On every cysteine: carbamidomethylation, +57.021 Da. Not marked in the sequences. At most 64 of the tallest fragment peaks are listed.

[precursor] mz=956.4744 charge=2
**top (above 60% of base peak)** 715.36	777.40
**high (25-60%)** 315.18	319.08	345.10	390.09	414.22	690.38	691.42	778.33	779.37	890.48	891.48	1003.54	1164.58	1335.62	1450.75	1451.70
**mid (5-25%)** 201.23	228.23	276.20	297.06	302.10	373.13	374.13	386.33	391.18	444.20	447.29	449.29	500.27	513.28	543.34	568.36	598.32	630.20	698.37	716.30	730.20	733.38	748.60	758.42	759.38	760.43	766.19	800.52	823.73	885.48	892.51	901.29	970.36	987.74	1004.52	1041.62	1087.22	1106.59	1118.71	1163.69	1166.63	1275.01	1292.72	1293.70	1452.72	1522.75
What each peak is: 715.36 [y(6)], 901.29 [y(8) +GE], 201.23 [b(2) +VT], 315.18 [b(3) +N], 414.22 [b(4) +V], 513.28 [b(5) +V], 698.37 [y(6)-NH3], 297.06 [b(3)-H2O], 386.33 [a(4)], 716.30 [y(6)+i]
Candidate: VTNVVFM[Oxidation]GM[Oxidation]GEPMLNLK, 90%
Chemical formula: C83H138N20O25S3
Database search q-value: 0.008
Protein match: Radical SAM superfamily protein (At2g39670, F4IVY6)
Residues: 218-234
Order not fixed by the main ion series: V1-T2, F6-M9, G10-E11, P12-K17

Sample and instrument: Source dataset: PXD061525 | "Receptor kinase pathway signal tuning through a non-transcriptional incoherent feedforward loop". The sample analysed here came from Arabidopsis thaliana. Experimental condition: treatment: CLE45 peptide; material: roots; dose: 20 nM; time: 3 h treatment; extract: anti-GFP immunoprecipitate, gel lane 15-250 kDa. Enzyme: trypsin. Measured on Orbitrap Fusion. Fragments were measured at unit resolution, so match them within 0.5 m/z.